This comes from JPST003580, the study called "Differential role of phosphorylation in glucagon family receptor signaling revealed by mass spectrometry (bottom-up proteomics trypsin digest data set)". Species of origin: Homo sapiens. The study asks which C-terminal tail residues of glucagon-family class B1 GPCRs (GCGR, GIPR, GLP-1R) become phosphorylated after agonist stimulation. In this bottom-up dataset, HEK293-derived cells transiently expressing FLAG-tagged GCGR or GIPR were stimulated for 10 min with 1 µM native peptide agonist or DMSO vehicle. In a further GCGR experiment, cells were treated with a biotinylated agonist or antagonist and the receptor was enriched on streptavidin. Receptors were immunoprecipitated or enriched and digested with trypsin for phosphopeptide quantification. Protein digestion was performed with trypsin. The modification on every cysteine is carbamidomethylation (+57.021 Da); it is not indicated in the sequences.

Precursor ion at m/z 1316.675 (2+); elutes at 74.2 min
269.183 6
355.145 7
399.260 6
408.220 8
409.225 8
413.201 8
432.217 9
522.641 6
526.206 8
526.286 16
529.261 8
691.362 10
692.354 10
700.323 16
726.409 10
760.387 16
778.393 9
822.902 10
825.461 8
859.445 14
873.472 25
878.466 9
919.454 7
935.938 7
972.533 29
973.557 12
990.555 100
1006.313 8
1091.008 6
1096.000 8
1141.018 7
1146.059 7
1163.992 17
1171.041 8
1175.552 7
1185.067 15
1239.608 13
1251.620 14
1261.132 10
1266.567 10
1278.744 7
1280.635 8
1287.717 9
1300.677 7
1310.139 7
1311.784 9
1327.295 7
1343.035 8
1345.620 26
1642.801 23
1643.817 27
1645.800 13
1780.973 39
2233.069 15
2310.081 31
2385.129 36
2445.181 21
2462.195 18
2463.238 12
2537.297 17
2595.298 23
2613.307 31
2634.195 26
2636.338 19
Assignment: TLSELFSLVPSLTVNTTEYENFK
Conf.: good
Monoisotopic mass: 2631.3320 Da
Bond coverage: 6 of 22
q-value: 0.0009
Protein's organism: Homo sapiens
Observed mass: 2631.335 Da
Residues whose order the peaks leave open: T1-F6, L8-V9, P10-L12, T13-E18, Y19-E20, N21-K23
Assignments:
mz,ion
990.555,b9
972.533,b9-H2O
1643.817,y14 iso1
1345.620,y11
873.472,b8-H2O
1642.801,y14
700.323,y5
526.286,b5-H2O
760.387,b7-H2O
691.362,b6
1287.717,b12
778.393,b7
408.220,y3
413.201,b4-H2O
919.454,y16-NH3 2+